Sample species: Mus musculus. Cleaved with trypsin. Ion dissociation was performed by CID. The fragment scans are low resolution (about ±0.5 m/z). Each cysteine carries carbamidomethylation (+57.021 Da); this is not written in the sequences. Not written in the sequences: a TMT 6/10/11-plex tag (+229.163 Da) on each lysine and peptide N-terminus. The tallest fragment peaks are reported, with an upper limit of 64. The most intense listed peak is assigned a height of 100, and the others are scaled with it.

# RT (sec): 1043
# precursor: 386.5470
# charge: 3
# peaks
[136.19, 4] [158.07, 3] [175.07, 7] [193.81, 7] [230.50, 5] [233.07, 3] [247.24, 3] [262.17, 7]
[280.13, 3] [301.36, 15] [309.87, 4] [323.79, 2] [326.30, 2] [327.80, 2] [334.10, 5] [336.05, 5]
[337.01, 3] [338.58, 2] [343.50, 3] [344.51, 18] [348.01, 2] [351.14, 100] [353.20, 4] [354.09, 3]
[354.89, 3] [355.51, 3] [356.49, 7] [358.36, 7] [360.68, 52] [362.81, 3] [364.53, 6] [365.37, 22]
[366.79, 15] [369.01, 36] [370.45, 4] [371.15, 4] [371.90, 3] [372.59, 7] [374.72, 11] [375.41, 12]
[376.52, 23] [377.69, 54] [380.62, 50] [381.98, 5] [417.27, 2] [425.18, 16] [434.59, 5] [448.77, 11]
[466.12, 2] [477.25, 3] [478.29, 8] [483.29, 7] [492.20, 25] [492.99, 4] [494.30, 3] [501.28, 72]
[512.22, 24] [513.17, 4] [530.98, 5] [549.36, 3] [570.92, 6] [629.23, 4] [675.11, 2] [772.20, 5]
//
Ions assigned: 158.07 y1-NH3, 175.07 y1, 262.17 y2, 377.69 y6-H2O 2+, 380.62 prec-H2O 3+, 425.18 y3, 448.77 b5 2+, 483.29 b2, 492.20 b6 2+, 512.22 y4, 513.17 y4 isotope
Interpretation: RPYSYSR (99%)
Elemental formula: C49[13C]4H81N14[15N]O14
Precursor mass error: -0.0 ppm
Cleavages seen: 5 of 6
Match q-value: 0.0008
Order not fixed by the main ion series: R1-P2